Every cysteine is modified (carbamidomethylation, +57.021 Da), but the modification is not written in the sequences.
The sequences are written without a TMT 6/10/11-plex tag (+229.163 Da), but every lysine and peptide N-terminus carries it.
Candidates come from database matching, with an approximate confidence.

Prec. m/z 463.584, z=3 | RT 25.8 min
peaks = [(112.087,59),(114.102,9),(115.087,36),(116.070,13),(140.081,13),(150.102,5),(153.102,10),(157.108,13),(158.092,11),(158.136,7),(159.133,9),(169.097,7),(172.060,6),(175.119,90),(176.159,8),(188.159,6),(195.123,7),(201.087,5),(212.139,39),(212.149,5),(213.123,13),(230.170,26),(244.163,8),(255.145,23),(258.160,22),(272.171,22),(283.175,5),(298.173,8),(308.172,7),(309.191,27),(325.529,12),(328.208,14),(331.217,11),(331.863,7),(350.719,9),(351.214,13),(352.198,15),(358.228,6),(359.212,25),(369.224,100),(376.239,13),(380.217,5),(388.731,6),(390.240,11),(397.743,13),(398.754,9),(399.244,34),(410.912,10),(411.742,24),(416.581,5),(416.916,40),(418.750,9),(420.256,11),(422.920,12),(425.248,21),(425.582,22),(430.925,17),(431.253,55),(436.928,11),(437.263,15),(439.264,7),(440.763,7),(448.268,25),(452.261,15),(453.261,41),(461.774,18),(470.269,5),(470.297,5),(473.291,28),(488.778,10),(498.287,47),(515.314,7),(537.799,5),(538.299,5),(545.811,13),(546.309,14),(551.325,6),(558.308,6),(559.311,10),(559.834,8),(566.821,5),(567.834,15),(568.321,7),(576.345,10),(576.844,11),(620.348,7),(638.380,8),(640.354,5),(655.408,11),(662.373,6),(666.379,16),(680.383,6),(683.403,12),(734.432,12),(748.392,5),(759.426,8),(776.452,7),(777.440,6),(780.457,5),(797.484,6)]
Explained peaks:
y_1 +R: 175.119
y_2 +P: 272.171
y_3 +P: 369.224
b_1 +E: 359.212
b_2 +R: 515.314
b_2++: 258.160
b_4 +PA: 683.403
b_5++ +R: 420.256
y_1-H2O: 157.108
y_1-NH3: 158.092
y_2-NH3: 255.145
y_3-H2O: 351.214
y_3-NH3: 352.198
y_4-H3PO4: 452.261
y_7-H3PO4: 776.452
y_7-H3PO4++: 388.731
b_2-NH3: 498.287
b_3-NH3++: 298.173
b_4-NH3: 666.379
b_5-NH3++: 411.742
b_6-H3PO4++: 461.774
a_1: 331.217
a_4: 655.408
p-H3PO4+++: 430.925
imm. R-NH3: 112.087
intact tag: 230.170
Ranking:
#1 ERPART[+79.9663]PPR (99%)
Mods: phosphorylation on T6
Elemental formula: C53[13C]4H99N19[15N]O18P
Theoretical neutral mass: 1387.7288 Da
Organism: Homo sapiens
Observed mass: 1387.730 Da
Stretches of unproven order: P3-A4

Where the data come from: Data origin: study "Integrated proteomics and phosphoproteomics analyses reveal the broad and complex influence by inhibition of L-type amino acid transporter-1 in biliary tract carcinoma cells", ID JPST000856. Species of origin: Homo sapiens. Sample conditions: strain: KKU-100; material: biliary tract cancer cells; extract: IMAC phosphopeptide enrichment. Cleavage enzyme: trypsin. Spectra were acquired on Q Exactive.